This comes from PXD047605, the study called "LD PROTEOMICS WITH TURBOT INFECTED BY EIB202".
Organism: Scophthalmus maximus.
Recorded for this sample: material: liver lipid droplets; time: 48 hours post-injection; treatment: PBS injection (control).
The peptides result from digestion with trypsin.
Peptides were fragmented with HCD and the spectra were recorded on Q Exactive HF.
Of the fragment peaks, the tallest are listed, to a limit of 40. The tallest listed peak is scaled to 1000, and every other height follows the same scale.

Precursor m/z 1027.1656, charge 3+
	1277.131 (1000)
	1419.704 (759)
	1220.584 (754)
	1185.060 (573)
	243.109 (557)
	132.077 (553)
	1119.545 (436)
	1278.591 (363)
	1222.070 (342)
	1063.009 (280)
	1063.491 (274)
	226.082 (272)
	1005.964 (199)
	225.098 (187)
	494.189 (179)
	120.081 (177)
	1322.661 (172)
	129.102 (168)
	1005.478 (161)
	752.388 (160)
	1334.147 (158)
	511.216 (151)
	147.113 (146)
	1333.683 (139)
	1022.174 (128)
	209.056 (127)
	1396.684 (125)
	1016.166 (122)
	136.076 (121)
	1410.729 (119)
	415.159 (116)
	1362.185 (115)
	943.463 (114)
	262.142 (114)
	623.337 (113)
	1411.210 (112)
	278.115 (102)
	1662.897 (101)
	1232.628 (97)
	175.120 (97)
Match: NQNGILAMLDEEC[Carbamidomethyl]LRPGTVTDETFLDK
Confidence: 99%
Alternative assignments: none in contention
Elemental formula: C130H211N35O47S2
Calculated monoisotopic mass: 3078.4638 Da
Matched intensity: 55%
Backbone bonds with an ion: 14 of 26
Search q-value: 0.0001
Precursor neutral mass: 3078.475 Da
Stretches of unproven order: N1-Q2, E11-R15, P16-D21, T23-L25
Ion assignments:
- 147.113: y1
- 262.142: y2
- 623.337: y5
- 752.388: y6
- 1322.661: y12
- 1005.478: y17++
- 1063.009: y18++
- 1119.545: y19++
- 1185.060: y20++
- 1220.584: y21++
- 1277.131: y22++
- 1333.683: y23++
- 1362.185: y24++
- 243.109: b2
- 129.102: y1-H2O
- 225.098: b2-H2O
- 226.082: b2-NH3
- 120.081: imm(F)